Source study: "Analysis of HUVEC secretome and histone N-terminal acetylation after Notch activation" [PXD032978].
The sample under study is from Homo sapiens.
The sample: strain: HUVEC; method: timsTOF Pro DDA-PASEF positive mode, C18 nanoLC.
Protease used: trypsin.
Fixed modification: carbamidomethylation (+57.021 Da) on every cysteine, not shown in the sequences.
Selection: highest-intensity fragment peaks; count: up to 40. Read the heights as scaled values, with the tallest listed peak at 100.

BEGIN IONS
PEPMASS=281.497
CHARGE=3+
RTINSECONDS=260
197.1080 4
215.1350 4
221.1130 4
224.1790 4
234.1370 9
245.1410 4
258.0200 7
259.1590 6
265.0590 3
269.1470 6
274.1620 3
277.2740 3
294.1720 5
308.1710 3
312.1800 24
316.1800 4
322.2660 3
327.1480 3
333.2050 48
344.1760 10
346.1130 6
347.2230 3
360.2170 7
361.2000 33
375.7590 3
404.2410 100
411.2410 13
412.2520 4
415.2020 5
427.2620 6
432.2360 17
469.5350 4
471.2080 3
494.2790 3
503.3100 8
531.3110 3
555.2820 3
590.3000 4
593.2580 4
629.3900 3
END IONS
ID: GRFAVHR, probability 0.80
Measured neutral mass: 841.469 Da
Labelled peaks: 308.1710 -> internal AVH; 312.1800 -> y2; 333.2050 -> a3; 344.1760 -> b3-NH3; 361.2000 -> b3; 404.2410 -> a4; 411.2410 -> y3; 415.2020 -> b4-NH3; 432.2360 -> b4; 503.3100 -> a5; 531.3110 -> b5